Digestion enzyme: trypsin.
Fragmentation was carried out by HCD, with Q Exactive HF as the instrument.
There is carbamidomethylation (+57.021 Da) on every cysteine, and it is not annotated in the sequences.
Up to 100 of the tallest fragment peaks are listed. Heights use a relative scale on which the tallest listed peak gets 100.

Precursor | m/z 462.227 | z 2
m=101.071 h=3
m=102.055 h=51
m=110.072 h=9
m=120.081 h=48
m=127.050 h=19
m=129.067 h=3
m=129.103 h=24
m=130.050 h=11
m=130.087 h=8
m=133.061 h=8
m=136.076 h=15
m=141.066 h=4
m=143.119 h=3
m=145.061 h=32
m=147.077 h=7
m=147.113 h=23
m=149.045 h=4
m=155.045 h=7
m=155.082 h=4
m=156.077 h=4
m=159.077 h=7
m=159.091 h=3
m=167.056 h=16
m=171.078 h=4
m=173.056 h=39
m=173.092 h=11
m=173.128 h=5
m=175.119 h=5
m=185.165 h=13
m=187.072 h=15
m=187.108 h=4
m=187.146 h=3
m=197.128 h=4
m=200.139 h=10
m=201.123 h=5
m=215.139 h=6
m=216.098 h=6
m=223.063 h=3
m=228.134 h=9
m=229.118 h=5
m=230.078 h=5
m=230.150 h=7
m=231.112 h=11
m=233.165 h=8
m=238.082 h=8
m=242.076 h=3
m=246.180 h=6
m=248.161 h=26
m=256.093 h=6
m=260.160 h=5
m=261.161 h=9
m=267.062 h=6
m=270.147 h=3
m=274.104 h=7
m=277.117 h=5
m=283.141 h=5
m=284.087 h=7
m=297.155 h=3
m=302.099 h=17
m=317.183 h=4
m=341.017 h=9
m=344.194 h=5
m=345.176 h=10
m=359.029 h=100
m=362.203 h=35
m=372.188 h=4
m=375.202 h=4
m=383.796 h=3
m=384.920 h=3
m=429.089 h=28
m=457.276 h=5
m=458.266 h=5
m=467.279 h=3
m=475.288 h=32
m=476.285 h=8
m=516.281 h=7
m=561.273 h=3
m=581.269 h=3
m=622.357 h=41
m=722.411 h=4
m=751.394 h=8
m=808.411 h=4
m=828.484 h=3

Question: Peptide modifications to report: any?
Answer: Nope.

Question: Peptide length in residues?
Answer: It has 8 residues.

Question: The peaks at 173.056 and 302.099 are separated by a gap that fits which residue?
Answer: Subtraction gives 129.043, which matches the residue mass of glutamate (E) (129.043).

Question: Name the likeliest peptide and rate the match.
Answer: DGEFLNTK (99%)

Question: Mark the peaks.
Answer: 102.055 = imm(E), 120.081 = imm(F), 129.103 = y1-H2O, 130.087 = y1-NH3, 145.061 = a2, 147.113 = y1, 155.045 = b2-H2O, 173.056 = b2, 230.150 = y2-H2O, 248.161 = y2, 274.104 = a3, 284.087 = b3-H2O, 302.099 = b3, 344.194 = y3-H2O, 345.176 = y3-NH3, 362.203 = y3, 375.202 = int FLN, 457.276 = y4-H2O, 458.266 = y4-NH3, 475.288 = y4, 622.357 = y5, 751.394 = y6

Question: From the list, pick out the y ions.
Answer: y1, y2, y3, y4, y5 and y6.

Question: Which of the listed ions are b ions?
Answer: b2 and b3.